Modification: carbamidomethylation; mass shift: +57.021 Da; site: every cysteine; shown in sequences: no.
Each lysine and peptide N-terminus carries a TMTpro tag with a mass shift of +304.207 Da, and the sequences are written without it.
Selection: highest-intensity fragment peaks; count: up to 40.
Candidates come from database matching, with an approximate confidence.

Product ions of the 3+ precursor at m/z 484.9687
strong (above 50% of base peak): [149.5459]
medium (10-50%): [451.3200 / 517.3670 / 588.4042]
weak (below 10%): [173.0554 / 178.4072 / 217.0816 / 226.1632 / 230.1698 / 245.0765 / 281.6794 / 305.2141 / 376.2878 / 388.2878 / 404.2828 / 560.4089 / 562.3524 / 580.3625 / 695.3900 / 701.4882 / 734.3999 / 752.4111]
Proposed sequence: VLAIGDEK (99%)
PTMs: only the fixed ones | Molecular formula: C53[13C]14H115N11[15N]4O19 | Theoretical neutral mass: 1451.8845 Da | Precursor error: -0.1 ppm | Cleavages seen: 7 of 7 | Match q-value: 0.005 | From protein: General transcription factor 3C polypeptide 1 (GTF3C1, Q12789) | Protein positions: 1402-1409 | Residues whose order the peaks leave open: none
Peaks accounted for: 451.3200 y1; 226.1632 y1++; 580.3625 y2; 695.3900 y3; 752.4111 y4; 404.2828 b1; 517.3670 b2; 588.4042 b3; 701.4882 b4; 562.3524 y2-H2O; 281.6794 y2-H2O++; 734.3999 y4-H2O; 376.2878 a1; 560.4089 a3; 173.0554 int(GD); 217.0816 int(DE-CO); 245.0765 int(DE); 305.2141 whole tag

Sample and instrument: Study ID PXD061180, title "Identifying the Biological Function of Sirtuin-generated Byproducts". Sample origin: Homo sapiens. The sample: strain: HCT116; material: cell lysate; extract: soluble fraction after 48-58 °C heat gradient; multiplexed treatments: water control, O-acetyl-ADP-ribose, ADP-ribose, nicotinamide, NAD, AMP (1 mM each). enzyme=trypsin. Spectra were recorded on Orbitrap Fusion Lumos using HCD fragmentation.